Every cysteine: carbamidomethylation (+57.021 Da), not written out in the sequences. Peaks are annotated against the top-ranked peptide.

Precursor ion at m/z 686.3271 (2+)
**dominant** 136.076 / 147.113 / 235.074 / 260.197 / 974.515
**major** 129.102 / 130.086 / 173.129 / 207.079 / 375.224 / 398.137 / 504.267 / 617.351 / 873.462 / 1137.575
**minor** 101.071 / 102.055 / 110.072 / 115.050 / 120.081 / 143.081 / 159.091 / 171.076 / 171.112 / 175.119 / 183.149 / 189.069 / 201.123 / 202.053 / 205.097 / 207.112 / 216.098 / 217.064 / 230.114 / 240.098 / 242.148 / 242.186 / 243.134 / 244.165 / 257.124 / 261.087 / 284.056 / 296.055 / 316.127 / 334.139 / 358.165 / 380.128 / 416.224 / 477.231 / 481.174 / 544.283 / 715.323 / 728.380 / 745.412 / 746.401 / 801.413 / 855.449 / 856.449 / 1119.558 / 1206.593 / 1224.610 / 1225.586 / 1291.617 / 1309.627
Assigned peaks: 101.07 imm Q | 102.06 imm E | 129.10 y1-H2O | 130.09 y1-NH3 | 136.08 imm Y | 147.11 y1 | 171.08 b2-CH4SO | 207.08 a2 | 217.06 b2-H2O | 230.11 TQ internal | 235.07 b2 | 242.15 QI internal | 242.19 y2-H2O | 243.13 IE internal | 257.12 QQ internal | 260.20 y2 | 334.14 b3-CH4SO | 375.22 y3 | 380.13 b3-H2O | 398.14 b3 | 481.17 b4-H2O | 504.27 y4 | 617.35 y5 | 728.38 y6-NH3 | 745.41 y6 | 855.45 y7-H2O | 856.45 y7-NH3 | 873.46 y7 | 974.52 y8 | 1119.56 y9-H2O | 1137.58 y9 | 1206.59 y10-H2O | 1224.61 y10
Peptide: M[+15.9949]SYTQQIEDLK
Estimated probability: 0.99
PTMs: oxidation on M1
Calculated mass: 1370.6388 Da
Bonds covered: 10 of 10
From protein: Myosin heavy chain 7 (myh7, F1QZW1)
Protein positions: 1308-1318
Organism: Danio rerio
Residues the ladder does not order: none

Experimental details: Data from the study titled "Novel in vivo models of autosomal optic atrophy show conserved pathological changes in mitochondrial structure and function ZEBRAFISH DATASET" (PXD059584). Organism of origin: Danio rerio. 25 larval heads lysed in LYSE buffer with beads and sonication; iST kit (PreOmics) digestion; C18 nano-LC (Ultimate 3000 RSLCnano) on Q Exactive, HCD; MaxQuant label-free quantification. Experimental condition: material: larval heads. Proteolysis: trypsin. The data come from Q Exactive. Note that fragments of known charge are reported as if singly charged.